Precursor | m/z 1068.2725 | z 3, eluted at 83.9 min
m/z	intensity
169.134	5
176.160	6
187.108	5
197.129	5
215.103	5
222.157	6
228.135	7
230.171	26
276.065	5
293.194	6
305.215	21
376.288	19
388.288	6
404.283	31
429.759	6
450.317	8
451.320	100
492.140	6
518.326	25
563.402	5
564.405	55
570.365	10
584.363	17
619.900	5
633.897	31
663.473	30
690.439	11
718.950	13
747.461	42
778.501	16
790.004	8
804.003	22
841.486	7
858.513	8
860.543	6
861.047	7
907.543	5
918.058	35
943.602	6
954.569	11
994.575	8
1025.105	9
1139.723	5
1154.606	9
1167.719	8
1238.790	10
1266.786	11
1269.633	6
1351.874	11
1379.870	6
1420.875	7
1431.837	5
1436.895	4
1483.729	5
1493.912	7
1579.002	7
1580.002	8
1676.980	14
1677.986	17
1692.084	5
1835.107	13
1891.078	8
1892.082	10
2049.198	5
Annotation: y1 (451.32), y2 (564.41), y3 (663.47), y4 (778.50), y5 (907.54), y6 (994.58), y7 (1154.61), y8 (1269.63), y10 (1483.73), b1 (404.28), b2 (518.33), b5 (858.51), b5 2+ (429.76), b8 (1167.72), b8 2+ (584.36), b9 (1266.79), b9 2+ (633.90), b10 (1379.87), b10 2+ (690.44), b11 (1436.90), b11 2+ (718.95), b12 (1493.91), b12 2+ (747.46), b13 2+ (804.00), b14 2+ (860.54), b15 (1835.11), b15 2+ (918.06), b17 (2049.20), b17 2+ (1025.11), b5-NH3 (841.49), b6-NH3 (954.57), a1 (376.29), a8 (1139.72), a9 (1238.79), a10 (1351.87), PV-CO internal (169.13), DV-CO internal (187.11), PV internal (197.13), DV internal (215.10), IGG internal (228.14), DC[Carbamidomethyl] internal (276.07), DC[Carbamidomethyl]SE internal (492.14), cleaved tag (305.22), b14 2+ 13C (861.05)
Rank 1: [TMTpro]-VNPSRLPVVIGGLLDVDC[Carbamidomethyl]SEDVIK[TMTpro] (high)
Mods: a TMTpro tag on the N-terminus, carbamidomethylation on C18 and a TMTpro tag on K24; Molecular formula: C129[13C]14H242N32[15N]4O43S; Matched intensity: 80%; Bonds covered: 19 of 23; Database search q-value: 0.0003; Protein match: Clathrin heavy chain 1 (Cltc, P11442); Protein positions: 807-830; Observed mass: 3201.796 Da

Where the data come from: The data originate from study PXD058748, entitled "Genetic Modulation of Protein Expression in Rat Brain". The sample comes from Rattus norvegicus. Sample details: material: whole brain. The peptides come from proteins digested with trypsin. How were the spectra acquired? On Orbitrap Fusion, using HCD.